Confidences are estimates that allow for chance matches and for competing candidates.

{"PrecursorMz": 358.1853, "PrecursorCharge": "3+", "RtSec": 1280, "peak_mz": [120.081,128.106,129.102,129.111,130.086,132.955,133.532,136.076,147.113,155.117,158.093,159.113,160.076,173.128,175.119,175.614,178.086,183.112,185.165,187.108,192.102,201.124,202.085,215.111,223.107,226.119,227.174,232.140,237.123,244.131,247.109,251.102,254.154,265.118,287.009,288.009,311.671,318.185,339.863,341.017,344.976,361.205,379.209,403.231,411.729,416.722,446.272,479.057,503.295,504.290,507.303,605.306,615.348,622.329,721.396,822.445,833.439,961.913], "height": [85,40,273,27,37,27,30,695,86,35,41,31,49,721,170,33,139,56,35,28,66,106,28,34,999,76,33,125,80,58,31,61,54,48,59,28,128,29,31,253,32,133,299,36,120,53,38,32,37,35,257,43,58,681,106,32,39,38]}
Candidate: SYTVDKFGR [0.99]
Chemical formula: C48H73N13O15
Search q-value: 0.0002
Neutral mass: 1071.534 Da
Assignments: 120.081 imm F, 136.076 imm Y, 158.093 y1-17, 173.128 int. TV-28, 175.119 y1, 183.112 int. TV-18, 201.124 int. TV, 215.111 y2-17, 223.107 a2, 232.140 y2, 237.123 int. YT-28, 244.131 int. DK, 247.109 int. YT-18, 251.102 b2, 254.154 y4^2+, 265.118 int. YT, 311.671 y5^2+, 361.205 y6^2+, 379.209 y3, 411.729 y7^2+, 507.303 y4, 605.306 y5-17, 622.329 y5, 721.396 y6, 822.445 y7

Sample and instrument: Proteins were subjected to digestion with trypsin. Instrument: Q Exactive HF.